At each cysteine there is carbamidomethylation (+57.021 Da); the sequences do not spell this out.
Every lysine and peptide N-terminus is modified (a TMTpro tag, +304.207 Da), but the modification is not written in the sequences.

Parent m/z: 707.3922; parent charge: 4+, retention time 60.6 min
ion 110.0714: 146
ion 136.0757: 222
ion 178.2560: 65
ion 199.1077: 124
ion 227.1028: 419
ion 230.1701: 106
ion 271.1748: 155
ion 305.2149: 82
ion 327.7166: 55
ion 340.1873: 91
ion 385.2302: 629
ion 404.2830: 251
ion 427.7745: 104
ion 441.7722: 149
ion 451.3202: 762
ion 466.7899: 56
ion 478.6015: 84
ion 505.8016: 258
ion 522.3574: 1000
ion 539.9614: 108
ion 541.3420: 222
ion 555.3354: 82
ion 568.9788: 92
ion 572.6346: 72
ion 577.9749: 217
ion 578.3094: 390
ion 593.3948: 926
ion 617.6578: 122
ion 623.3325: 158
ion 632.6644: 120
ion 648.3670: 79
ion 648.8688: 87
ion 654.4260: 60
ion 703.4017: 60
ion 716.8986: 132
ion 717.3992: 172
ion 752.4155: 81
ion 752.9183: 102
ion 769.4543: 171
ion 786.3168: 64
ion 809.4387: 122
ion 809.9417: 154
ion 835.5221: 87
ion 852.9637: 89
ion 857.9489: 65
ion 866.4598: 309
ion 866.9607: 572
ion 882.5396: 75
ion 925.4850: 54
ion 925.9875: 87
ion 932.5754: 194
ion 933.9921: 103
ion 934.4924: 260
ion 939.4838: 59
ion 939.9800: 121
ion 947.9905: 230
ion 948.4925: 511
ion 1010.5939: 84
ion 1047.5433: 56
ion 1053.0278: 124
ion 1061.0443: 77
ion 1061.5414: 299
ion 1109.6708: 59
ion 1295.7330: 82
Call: VHLDIQVGEHANNYPEIAAK - secure, 99%
Mods: only the fixed ones; Theoretical neutral mass: 2825.5321 Da; Backbone bonds with an ion: 18 of 19; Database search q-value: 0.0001; From protein: Transmembrane emp24 domain-containing protein 4 (Tmed4, Q8R1V4); Location: 131-150; Taxon: Mus musculus
Fragment ions:
- 451.3202: y_1
- 522.3574: y_2
- 593.3948: y_3
- 835.5221: y_5
- 932.5754: y_6
- 466.7899: y_6^2
- 404.2830: b_1
- 541.3420: b_2
- 271.1748: b_2^2
- 654.4260: b_3
- 327.7166: b_3^2
- 769.4543: b_4
- 385.2302: b_4^2
- 882.5396: b_5
- 441.7722: b_5^2
- 1010.5939: b_6
- 505.8016: b_6^2
- 1109.6708: b_7
- 555.3354: b_7^2
- 1295.7330: b_9
- 648.3670: b_9^2
- 716.8986: b_10^2
- 752.4155: b_11^2
- 809.4387: b_12^2
- 539.9614: b_12^3
- 866.4598: b_13^2
- 577.9749: b_13^3
- 947.9905: b_14^2
- 1061.0443: b_16^2
- 857.9489: b_13-NH3^2
- 939.4838: b_14-NH3^2
- 199.1077: int PE-CO
- 227.1028: int PE
- 340.1873: int PEI
- 110.0714: H immonium
- 136.0757: Y immonium
- 305.2149: whole tag
- 578.3094: b_13^3+i
- 648.8688: b_9^2+i
- 717.3992: b_10^2+i
- 752.9183: b_11^2+i
- 809.9417: b_12^2+i
- 866.9607: b_13^2+i
- 939.9800: b_14-NH3^2+i
- 948.4925: b_14^2+i

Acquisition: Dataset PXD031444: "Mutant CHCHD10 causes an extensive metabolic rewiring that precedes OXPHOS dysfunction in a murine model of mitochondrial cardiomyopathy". This one is from Mus musculus. Conditions of this sample: material: heart. The enzyme used for digestion was trypsin. Which instrument and fragmentation? Orbitrap Fusion Lumos and HCD.